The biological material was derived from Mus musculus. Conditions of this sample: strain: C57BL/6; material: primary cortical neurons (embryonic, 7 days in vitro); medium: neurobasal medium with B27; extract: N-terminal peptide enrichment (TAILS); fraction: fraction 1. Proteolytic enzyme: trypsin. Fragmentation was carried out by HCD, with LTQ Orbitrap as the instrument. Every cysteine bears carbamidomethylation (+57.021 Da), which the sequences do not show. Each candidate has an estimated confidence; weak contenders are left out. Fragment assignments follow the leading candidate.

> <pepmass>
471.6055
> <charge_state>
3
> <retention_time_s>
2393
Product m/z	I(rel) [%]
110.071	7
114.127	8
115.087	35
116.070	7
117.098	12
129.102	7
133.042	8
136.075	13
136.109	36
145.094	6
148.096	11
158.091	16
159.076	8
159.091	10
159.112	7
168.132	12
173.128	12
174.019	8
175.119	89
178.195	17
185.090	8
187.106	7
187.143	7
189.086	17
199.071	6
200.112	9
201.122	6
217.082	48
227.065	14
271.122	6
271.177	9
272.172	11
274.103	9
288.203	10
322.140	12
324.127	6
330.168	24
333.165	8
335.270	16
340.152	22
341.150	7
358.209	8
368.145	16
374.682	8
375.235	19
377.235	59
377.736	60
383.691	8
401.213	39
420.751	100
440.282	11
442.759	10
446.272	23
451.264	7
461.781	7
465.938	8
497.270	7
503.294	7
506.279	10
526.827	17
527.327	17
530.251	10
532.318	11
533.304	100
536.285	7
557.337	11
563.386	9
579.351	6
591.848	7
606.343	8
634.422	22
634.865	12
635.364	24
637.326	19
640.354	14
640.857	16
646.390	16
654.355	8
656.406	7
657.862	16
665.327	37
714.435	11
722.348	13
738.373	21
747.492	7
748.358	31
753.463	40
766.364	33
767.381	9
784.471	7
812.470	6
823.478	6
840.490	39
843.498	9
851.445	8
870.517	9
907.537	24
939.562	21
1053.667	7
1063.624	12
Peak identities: y1 175.119 | y2 335.270 | y4 563.386 | y5 634.422 | y6 747.492 | y7 907.537 | y9 1063.624 | y9++ 532.318 | y11++ 640.354 | b5 506.279 | y1-NH3 158.091 | p-NH3+++ 465.938 | C(cam) immonium 133.042 | y11++ iso1 640.857
Candidate sequences:
  (+32.06)-TSEGVCLAVEK(+32.06)R, 0.40